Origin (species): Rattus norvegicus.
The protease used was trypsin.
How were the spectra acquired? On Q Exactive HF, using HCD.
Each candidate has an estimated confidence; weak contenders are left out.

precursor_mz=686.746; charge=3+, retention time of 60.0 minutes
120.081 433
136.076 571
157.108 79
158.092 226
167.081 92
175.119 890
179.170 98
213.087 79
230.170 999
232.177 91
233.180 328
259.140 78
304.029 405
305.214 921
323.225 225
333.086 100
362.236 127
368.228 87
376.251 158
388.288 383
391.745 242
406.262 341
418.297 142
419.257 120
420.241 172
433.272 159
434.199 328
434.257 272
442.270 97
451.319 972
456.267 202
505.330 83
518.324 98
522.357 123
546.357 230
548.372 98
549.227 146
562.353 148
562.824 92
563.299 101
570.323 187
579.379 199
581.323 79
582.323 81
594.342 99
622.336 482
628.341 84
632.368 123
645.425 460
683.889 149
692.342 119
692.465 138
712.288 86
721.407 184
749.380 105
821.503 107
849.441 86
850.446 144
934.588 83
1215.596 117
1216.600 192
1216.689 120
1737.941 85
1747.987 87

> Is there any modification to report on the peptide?
Yes, the peptide is modified: a TMTpro tag on the N-terminus, a TMTpro tag on K4 and a TMTpro tag on K9.

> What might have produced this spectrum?
  [TMTpro]-EEEK[TMTpro]LELQK[TMTpro] (confidence 99%)

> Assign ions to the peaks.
{"tag ion": 305.214, "a1": 406.262, "b1": 434.257, "y1": 451.319, "y2-NH3": 562.353, "b4 2+": 562.824, "b2": 563.299, "y2": 579.379, "b6 2+": 683.889, "b3": 692.342, "y3": 692.465, "y4": 821.503, "y5": 934.588}

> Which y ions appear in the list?
y1, y2, y3, y4 and y5.